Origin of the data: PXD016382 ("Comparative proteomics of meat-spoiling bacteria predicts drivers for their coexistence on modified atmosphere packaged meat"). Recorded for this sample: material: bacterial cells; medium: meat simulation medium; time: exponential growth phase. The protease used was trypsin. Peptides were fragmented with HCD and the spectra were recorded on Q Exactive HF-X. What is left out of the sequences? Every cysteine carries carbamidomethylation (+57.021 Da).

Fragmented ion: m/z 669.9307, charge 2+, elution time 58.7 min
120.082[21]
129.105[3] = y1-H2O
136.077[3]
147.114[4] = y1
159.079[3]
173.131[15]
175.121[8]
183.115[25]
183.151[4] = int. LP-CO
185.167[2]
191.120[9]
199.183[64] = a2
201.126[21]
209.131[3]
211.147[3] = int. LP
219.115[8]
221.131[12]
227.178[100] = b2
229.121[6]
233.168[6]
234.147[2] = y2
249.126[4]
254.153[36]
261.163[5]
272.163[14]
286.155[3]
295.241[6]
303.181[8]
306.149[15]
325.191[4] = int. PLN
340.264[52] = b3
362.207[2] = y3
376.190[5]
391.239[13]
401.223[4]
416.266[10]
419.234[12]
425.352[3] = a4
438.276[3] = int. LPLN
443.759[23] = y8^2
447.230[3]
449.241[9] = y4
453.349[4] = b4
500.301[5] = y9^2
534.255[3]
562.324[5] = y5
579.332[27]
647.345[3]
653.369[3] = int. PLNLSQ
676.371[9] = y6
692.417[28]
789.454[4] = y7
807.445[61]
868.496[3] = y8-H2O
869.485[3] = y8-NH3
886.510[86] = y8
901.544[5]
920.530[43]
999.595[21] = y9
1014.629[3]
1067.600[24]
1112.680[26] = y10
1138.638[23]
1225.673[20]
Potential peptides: {"IIILPLNLSQSK": 0.99}
Modified residues: none
Formula: C62H111N15O17
Precursor mass error: +13.9 ppm
Intensity explained: 46%
Cleavages seen: 10 of 11
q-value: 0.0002
Source protein: Membrane protein insertase YidC (yidC, A0AAW9K1B9)
Protein positions: 72-83
Protein's organism: Carnobacterium maltaromaticum
Observed mass: 1337.847 Da
Probable second peptide in the scan: ISAFLDIYIQR/2 at m/z 669.88, with y1 = 175.121 | b2 = 201.126 | b3 = 272.163 | y2 = 303.181 | y3 = 416.266 | b4 = 419.234 | y4 = 579.332 | b6 = 647.345 | y5 = 692.417 | y6 = 807.445 | y7 = 920.530 | y8 = 1067.600 | y9 = 1138.638 | y10 = 1225.673